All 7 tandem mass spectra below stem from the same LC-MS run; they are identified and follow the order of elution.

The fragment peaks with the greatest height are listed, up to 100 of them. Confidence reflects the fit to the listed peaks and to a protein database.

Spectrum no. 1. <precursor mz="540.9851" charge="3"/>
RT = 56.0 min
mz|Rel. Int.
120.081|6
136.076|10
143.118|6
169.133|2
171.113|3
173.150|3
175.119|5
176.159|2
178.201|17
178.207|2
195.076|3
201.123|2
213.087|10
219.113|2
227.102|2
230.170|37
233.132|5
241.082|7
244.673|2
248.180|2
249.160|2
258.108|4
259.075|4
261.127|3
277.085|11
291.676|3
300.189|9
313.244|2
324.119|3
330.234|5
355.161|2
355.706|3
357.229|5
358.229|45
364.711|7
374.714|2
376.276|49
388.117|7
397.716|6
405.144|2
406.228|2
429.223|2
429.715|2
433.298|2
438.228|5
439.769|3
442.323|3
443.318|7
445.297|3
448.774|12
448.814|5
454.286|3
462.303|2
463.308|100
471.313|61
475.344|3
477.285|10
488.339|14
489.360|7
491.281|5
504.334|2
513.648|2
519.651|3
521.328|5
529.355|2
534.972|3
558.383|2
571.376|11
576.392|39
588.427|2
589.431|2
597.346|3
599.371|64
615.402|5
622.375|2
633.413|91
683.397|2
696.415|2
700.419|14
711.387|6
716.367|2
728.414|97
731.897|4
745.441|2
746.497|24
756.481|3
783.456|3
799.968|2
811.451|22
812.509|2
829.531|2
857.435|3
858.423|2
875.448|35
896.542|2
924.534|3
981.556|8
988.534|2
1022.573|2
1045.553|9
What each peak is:
m/z 376.276: y1 +K[+229.1629]
m/z 463.308: y2 +S
m/z 576.392: y3 +L
m/z 633.413: y4 +G
m/z 746.497: y5 +L
m/z 1022.573: y7 +EM[+15.9949]
m/z 358.229: b1 +[+229.1629]-Q
m/z 471.313: b2 +L
m/z 599.371: b3 +Q
m/z 728.414: b4 +E
m/z 875.448: b5 +M[+15.9949]
m/z 988.534: b6 +L
m/z 1045.553: b7 +G
m/z 445.297: y2-H2O
m/z 558.383: y3-H2O
m/z 615.402: y4-H2O
m/z 829.531: y6-CH4SO
m/z 454.286: b2-NH3
m/z 711.387: b4-NH3
m/z 811.451: b5-CH4SO
m/z 857.435: b5-H2O
m/z 858.423: b5-NH3
m/z 924.534: b6-CH4SO
m/z 981.556: b7-CH4SO
m/z 330.234: a1
m/z 443.318: a2
m/z 571.376: a3
m/z 700.419: a4
m/z 519.651: parent-CH4SO^3
m/z 143.118: int(LG-CO)
m/z 171.113: int(LG)
m/z 201.123: int(LS)
m/z 233.132: int(M[+15.9949]L-CO)
m/z 258.108: int(QE)
m/z 259.075: int(EM[+15.9949]-H2O)
m/z 261.127: int(M[+15.9949]L)
m/z 277.085: int(EM[+15.9949])
m/z 405.144: int(QEM[+15.9949])
m/z 230.170: tag ion
Leading candidate: [+229.1629]-QLQEM[+15.9949]LGLSK[+229.1629]
Reliability: 0.99
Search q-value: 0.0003 | Protein's organism: Mus musculus | Order not shown by the fragments: none

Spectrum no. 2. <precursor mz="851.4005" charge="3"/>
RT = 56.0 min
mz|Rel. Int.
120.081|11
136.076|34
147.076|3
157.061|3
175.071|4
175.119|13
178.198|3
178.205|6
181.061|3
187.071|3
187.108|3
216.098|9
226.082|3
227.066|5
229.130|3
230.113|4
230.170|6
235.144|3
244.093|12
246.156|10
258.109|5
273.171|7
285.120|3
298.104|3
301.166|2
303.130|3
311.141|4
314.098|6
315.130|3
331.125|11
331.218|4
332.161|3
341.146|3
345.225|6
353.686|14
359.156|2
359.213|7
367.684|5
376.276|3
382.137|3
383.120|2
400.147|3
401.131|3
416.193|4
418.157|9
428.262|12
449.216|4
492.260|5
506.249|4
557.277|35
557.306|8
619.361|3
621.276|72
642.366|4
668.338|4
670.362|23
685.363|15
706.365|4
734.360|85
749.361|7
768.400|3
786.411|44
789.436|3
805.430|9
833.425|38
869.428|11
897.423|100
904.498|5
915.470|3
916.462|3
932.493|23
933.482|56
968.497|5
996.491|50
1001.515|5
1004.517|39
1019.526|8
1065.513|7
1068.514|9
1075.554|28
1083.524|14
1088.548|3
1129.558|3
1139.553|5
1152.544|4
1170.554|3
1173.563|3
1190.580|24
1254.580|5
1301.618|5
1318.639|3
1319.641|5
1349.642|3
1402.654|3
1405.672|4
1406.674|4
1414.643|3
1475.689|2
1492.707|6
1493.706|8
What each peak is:
m/z 175.119: y1 +R
m/z 246.156: y2 +A
m/z 345.225: y3 +V
m/z 492.260: y4 +M[+15.9949]
m/z 749.361: y6 +QE
m/z 1068.514: y9 +AFT
m/z 1139.553: y10 +A
m/z 1254.580: y11 +D
m/z 359.213: b1 +[+229.1629]-E
m/z 506.249: b2 +M[+15.9949]
m/z 621.276: b3 +D
m/z 734.360: b4 +I
m/z 897.423: b5 +Y
m/z 996.491: b6 +V
m/z 1083.524: b7 +S
m/z 1170.554: b8 +S
m/z 229.130: y2-NH3
m/z 428.262: y4-CH4SO
m/z 557.306: y5-CH4SO
m/z 685.363: y6-CH4SO
m/z 786.411: y7-CH4SO
m/z 933.482: y8-CH4SO
m/z 1004.517: y9-CH4SO
m/z 1075.554: y10-CH4SO
m/z 1190.580: y11-CH4SO
m/z 1318.639: y12-CH4SO
m/z 1405.672: y13-CH4SO
m/z 1492.707: y14-CH4SO
m/z 557.277: b3-CH4SO
m/z 670.362: b4-CH4SO
m/z 833.425: b5-CH4SO
m/z 932.493: b6-CH4SO
m/z 1019.526: b7-CH4SO
m/z 1065.513: b7-H2O
m/z 1152.544: b8-H2O
m/z 1349.642: b10-CH4SO
m/z 331.218: a1
m/z 706.365: a4
m/z 869.428: a5
m/z 968.497: a6
m/z 147.076: int(SS-CO)
m/z 157.061: int(SS-H2O)
m/z 175.071: int(SS)
m/z 187.071: int(DA)
m/z 187.108: int(VS)
m/z 216.098: int(SQ)
m/z 230.113: int(TQ)
m/z 244.093: int(QD)
m/z 258.109: int(QE)
m/z 285.120: int(SSQ-H2O)
m/z 303.130: int(SSQ)
m/z 315.130: int(QDA)
m/z 331.125: int(SQD)
m/z 341.146: int(TQE-H2O)
m/z 359.156: int(TQE)
m/z 418.157: int(SSQD)
m/z 120.081: immonium F
m/z 136.076: immonium Y
m/z 230.170: tag ion
m/z 1319.641: y12-CH4SO iso1
m/z 1406.674: y13-CH4SO iso1
m/z 1493.706: y14-CH4SO iso1
Leading candidate: [+229.1629]-EM[+15.9949]DIYVSSQDAAFTQEM[+15.9949]VAR
Reliability: 0.99
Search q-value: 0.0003 | Protein's organism: Mus musculus | Order not shown by the fragments: A12-T14, Q15-E16

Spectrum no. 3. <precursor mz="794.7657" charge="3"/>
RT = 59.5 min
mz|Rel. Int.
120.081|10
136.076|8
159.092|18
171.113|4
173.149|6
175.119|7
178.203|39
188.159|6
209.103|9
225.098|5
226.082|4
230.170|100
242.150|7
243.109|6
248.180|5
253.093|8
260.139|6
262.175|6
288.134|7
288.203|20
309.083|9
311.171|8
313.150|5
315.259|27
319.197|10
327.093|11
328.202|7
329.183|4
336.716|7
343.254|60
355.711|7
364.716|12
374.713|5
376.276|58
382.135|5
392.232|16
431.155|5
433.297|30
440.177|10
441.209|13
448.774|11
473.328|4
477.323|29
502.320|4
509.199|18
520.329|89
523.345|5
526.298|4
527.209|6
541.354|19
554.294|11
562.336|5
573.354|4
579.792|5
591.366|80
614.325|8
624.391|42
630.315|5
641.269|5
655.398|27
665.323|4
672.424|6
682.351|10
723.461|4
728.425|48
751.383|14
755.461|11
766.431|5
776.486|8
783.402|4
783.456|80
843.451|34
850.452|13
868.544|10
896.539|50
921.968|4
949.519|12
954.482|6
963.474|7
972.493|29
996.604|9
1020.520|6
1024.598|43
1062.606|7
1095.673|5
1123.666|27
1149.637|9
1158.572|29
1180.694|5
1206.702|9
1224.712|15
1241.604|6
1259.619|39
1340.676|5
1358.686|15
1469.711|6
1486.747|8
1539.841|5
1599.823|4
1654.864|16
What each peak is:
m/z 376.276: y1 +K[+229.1629]
m/z 433.297: y2 +G
m/z 520.329: y3 +S
m/z 591.366: y4 +A
m/z 728.425: y5 +H
m/z 364.716: y5^2
m/z 843.451: y6 +D
m/z 972.493: y7 +E
m/z 1158.572: y8 +W
m/z 579.792: y8^2
m/z 1259.619: y9 +T
m/z 630.315: y9^2
m/z 1358.686: y10 +V
m/z 1486.747: y11 +Q
m/z 1599.823: y12 +L
m/z 1020.520: y16^2
m/z 343.254: b1 +[+229.1629]-L
m/z 541.354: b3 +PT
m/z 655.398: b4 +N
m/z 783.456: b5 +Q
m/z 896.539: b6 +L
m/z 1024.598: b7 +Q
m/z 1123.666: b8 +V
m/z 1224.712: b9 +T
m/z 1539.841: b11 +WE
m/z 1654.864: b12 +D
m/z 502.320: y3-H2O
m/z 573.354: y4-H2O
m/z 355.711: y5-H2O^2
m/z 954.482: y7-H2O
m/z 1241.604: y9-H2O
m/z 1340.676: y10-H2O
m/z 1469.711: y11-NH3
m/z 963.474: y15-NH3^2
m/z 523.345: b3-H2O
m/z 766.431: b5-NH3
m/z 1206.702: b9-H2O
m/z 315.259: a1
m/z 755.461: a5
m/z 868.544: a6
m/z 996.604: a7
m/z 1095.673: a8
m/z 209.103: int(HA)
m/z 225.098: int(DH-CO)
m/z 242.150: int(QL)
m/z 243.109: int(NQ)
m/z 253.093: int(DH)
m/z 260.139: int(TW-CO)
m/z 288.134: int(TW)
m/z 311.171: int(QVT-H2O)
m/z 313.150: int(PTN)
m/z 329.183: int(QVT)
m/z 382.135: int(EDH)
m/z 431.155: int(WED)
m/z 441.209: int(PTNQ)
m/z 554.294: int(PTNQL)
m/z 682.351: int(PTNQLQ)
m/z 159.092: immonium W
m/z 230.170: tag ion
Leading candidate: [+229.1629]-LPTNQLQVTWEDHASGK[+229.1629]
Reliability: 0.99
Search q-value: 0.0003 | Protein's organism: Mus musculus | Order not shown by the fragments: P2-T3

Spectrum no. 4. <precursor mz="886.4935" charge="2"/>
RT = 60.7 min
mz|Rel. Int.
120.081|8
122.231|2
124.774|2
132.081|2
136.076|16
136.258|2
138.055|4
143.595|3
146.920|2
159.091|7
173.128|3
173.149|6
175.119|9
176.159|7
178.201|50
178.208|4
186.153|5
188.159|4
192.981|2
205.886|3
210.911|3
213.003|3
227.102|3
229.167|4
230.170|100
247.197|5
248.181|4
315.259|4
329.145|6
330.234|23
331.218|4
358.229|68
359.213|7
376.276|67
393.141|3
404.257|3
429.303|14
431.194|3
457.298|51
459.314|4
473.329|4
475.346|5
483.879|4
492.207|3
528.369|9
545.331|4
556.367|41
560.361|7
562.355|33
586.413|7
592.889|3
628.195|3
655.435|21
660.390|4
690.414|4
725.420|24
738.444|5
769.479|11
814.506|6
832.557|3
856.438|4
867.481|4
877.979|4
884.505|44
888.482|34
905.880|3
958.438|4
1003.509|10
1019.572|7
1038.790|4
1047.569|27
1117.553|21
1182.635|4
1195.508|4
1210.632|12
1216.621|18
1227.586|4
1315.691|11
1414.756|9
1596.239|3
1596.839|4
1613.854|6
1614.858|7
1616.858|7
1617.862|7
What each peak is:
m/z 376.276: y1 +K[+229.1629]
m/z 562.355: y2 +W
m/z 725.420: y3 +Y
m/z 888.482: y4 +Y
m/z 1003.509: y5 +D
m/z 1117.553: y6 +N
m/z 1216.621: y7 +V
m/z 1315.691: y8 +V
m/z 1414.756: y9 +V
m/z 358.229: b1 +[+229.1629]-Q
m/z 457.298: b2 +V
m/z 556.367: b3 +V
m/z 655.435: b4 +V
m/z 769.479: b5 +N
m/z 884.505: b6 +D
m/z 1047.569: b7 +Y
m/z 1210.632: b8 +Y
m/z 545.331: y2-NH3
m/z 867.481: b6-NH3
m/z 330.234: a1
m/z 429.303: a2
m/z 528.369: a3
m/z 1019.572: a7
m/z 1182.635: a8
m/z 877.979: parent-NH3^2
m/z 329.145: int(VND)
m/z 393.141: int(NDY)
m/z 492.207: int(VNDY)
m/z 136.076: immonium Y
m/z 159.091: immonium W
m/z 230.170: tag ion
Leading candidate: [+229.1629]-QVVVNDYYWK[+229.1629]
Reliability: 0.99
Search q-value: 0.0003 | Protein's organism: Mus musculus | Order not shown by the fragments: none

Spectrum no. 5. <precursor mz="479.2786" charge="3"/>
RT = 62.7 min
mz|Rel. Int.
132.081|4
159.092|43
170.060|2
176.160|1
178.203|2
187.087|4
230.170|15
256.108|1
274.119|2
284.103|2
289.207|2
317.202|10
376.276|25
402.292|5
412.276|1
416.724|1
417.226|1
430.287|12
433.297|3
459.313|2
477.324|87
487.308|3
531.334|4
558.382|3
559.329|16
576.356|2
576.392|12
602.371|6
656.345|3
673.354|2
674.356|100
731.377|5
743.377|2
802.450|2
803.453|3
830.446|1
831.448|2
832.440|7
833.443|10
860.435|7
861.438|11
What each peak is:
m/z 376.276: y1 +K[+229.1629]
m/z 477.324: y2 +T
m/z 576.392: y3 +V
m/z 317.202: b1 +[+229.1629]-S
m/z 430.287: b2 +L
m/z 559.329: b3 +E
m/z 674.356: b4 +D
m/z 860.435: b5 +W
m/z 459.313: y2-H2O
m/z 558.382: y3-H2O
m/z 412.276: b2-H2O
m/z 656.345: b4-H2O
m/z 289.207: a1
m/z 402.292: a2
m/z 531.334: a3
m/z 832.440: a5
m/z 159.092: immonium W
m/z 230.170: tag ion
Leading candidate: [+229.1629]-SLEDWVTK[+229.1629]
Reliability: 0.99
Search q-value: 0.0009 | Order not shown by the fragments: none

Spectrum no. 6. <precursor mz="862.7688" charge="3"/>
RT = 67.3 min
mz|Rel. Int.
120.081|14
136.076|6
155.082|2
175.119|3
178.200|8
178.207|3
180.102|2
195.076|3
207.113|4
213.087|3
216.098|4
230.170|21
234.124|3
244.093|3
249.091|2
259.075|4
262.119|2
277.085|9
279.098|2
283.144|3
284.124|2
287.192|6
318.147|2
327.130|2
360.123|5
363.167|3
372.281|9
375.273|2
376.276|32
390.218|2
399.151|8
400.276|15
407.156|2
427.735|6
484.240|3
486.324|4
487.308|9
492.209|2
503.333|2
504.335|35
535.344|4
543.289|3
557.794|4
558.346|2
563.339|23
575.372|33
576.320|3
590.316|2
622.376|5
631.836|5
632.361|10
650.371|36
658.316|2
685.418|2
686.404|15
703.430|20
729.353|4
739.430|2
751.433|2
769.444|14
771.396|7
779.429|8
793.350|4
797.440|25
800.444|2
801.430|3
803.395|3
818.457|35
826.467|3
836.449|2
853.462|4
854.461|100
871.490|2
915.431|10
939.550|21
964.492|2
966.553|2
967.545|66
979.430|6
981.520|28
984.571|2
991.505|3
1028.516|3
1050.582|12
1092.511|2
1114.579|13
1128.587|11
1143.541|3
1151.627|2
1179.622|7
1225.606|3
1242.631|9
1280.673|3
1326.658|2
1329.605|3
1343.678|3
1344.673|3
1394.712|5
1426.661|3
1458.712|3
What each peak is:
m/z 376.276: y1 +K[+229.1629]
m/z 504.335: y2 +Q
m/z 575.372: y3 +A
m/z 703.430: y4 +Q
m/z 818.457: y5 +D
m/z 981.520: y6 +Y
m/z 1128.587: y7 +F
m/z 1242.631: y8 +N
m/z 1343.678: y9 +T
m/z 287.192: b1 +[+229.1629]-G
m/z 400.276: b2 +I
m/z 563.339: b3 +Y
m/z 650.371: b4 +S
m/z 797.440: b5 +F
m/z 854.461: b6 +G
m/z 967.545: b7 +L
m/z 1114.579: b8 +M[+15.9949]
m/z 1344.673: b10 +ET
m/z 1458.712: b11 +N
m/z 486.324: y2-H2O
m/z 487.308: y2-NH3
m/z 558.346: y3-NH3
m/z 685.418: y4-H2O
m/z 686.404: y4-NH3
m/z 800.444: y5-H2O
m/z 801.430: y5-NH3
m/z 964.492: y6-NH3
m/z 632.361: b4-H2O
m/z 779.429: b5-H2O
m/z 836.449: b6-H2O
m/z 1050.582: b8-CH4SO
m/z 1179.622: b9-CH4SO
m/z 1225.606: b9-H2O
m/z 1280.673: b10-CH4SO
m/z 1326.658: b10-H2O
m/z 1394.712: b11-CH4SO
m/z 372.281: a2
m/z 535.344: a3
m/z 622.376: a4
m/z 769.444: a5
m/z 826.467: a6
m/z 939.550: a7
m/z 216.098: int(TN)
m/z 234.124: int(NF-CO)
m/z 244.093: int(DQ)
m/z 249.091: int(M[+15.9949]E-CO)
m/z 259.075: int(M[+15.9949]E-H2O)
m/z 262.119: int(NF)
m/z 277.085: int(M[+15.9949]E)
m/z 279.098: int(YD)
m/z 318.147: int(GLM[+15.9949])
m/z 363.167: int(TNF)
m/z 407.156: int(YDQ)
m/z 492.209: int(ETNF)
m/z 120.081: immonium F
m/z 136.076: immonium Y
m/z 230.170: tag ion
Leading candidate: [+229.1629]-GIYSFGLM[+15.9949]ETNFYDQAQK[+229.1629]
Reliability: 0.99
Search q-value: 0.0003 | Protein's organism: Mus musculus | Order not shown by the fragments: none

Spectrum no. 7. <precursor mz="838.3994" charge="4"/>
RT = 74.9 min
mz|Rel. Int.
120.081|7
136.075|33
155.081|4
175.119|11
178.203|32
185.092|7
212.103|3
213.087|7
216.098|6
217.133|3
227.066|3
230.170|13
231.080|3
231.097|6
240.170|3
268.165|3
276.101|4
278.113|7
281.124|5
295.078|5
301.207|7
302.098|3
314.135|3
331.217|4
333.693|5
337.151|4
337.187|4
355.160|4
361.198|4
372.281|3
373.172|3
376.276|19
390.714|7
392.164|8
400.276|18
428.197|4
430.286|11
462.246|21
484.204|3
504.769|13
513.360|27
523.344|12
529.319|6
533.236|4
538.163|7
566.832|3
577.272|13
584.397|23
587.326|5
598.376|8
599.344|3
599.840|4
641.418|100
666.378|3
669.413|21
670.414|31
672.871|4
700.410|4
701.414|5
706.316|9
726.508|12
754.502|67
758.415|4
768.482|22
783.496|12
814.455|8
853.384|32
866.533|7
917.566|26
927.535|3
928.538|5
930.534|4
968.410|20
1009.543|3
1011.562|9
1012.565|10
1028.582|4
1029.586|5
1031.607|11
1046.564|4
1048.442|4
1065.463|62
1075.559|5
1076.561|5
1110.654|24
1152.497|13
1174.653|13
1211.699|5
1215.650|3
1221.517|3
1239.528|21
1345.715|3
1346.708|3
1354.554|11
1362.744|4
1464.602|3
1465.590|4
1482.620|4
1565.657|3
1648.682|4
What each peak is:
m/z 175.119: y1 +R
m/z 361.198: y2 +W
m/z 462.246: y3 +T
m/z 577.272: y4 +D
m/z 706.316: y5 +E
m/z 853.384: y6 +F
m/z 968.410: y7 +D
m/z 1065.463: y8 +P
m/z 533.236: y8^2
m/z 1152.497: y9 +S
m/z 1239.528: y10 +S
m/z 1354.554: y11 +D
m/z 1482.620: y12 +Q
m/z 301.207: b1 +[+229.1629]-A
m/z 400.276: b2 +V
m/z 513.360: b3 +L
m/z 584.397: b4 +A
m/z 641.418: b5 +G
m/z 754.502: b6 +I
m/z 917.566: b7 +Y
m/z 1031.607: b8 +N
m/z 1362.744: b11 +TTE
m/z 1048.442: y8-NH3
m/z 1221.517: y10-H2O
m/z 1464.602: y12-H2O
m/z 1465.590: y12-NH3
m/z 1565.657: y13-CH4SO
m/z 1345.715: b11-NH3
m/z 372.281: a2
m/z 726.508: a6
m/z 185.092: int(SP)
m/z 213.087: int(PD)
m/z 216.098: int(NT)
m/z 231.097: int(TE)
m/z 276.101: int(M[+15.9949]Q)
m/z 278.113: int(YN)
m/z 295.078: int(M[+15.9949]M[+15.9949])
m/z 538.163: int(M[+15.9949]M[+15.9949]QD)
m/z 120.081: immonium F
m/z 136.075: immonium Y
m/z 230.170: tag ion
m/z 1346.708: b11-NH3 iso1
Leading candidate: [+229.1629]-AVLAGIYNTTELVM[+15.9949]M[+15.9949]QDSSPDFEDTWR
Reliability: 0.99
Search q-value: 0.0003 | Protein's organism: Mus musculus | Order not shown by the fragments: T9-E11, L12-M15
Probably mixed in: [+229.1629]-TVPAAVPGIC[+57.0215]FLSGGMSEEDATLNLNAINR/4 at m/z 837.43, with b2 430.286, y5 587.326, b4 598.376, b5 669.413, y6 700.410, b6 768.482, y7 814.455, y8 927.535, y9 1028.582

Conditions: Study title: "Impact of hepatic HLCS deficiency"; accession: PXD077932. Taxonomy: Mus musculus. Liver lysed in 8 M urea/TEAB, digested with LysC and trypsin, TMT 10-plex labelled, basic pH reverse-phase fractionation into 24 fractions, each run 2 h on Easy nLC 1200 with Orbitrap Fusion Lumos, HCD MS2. Experimental condition: run type: fraction series; material: liver; genotype: Hlcs floxed; time: 24 h fasted; tmt mix: eGFP-injected control and iCre-injected Hlcs liver knockout; fraction: 8. Enzymatic digestion was performed using trypsin. Instrument: Orbitrap Fusion Lumos; fragmentation: HCD.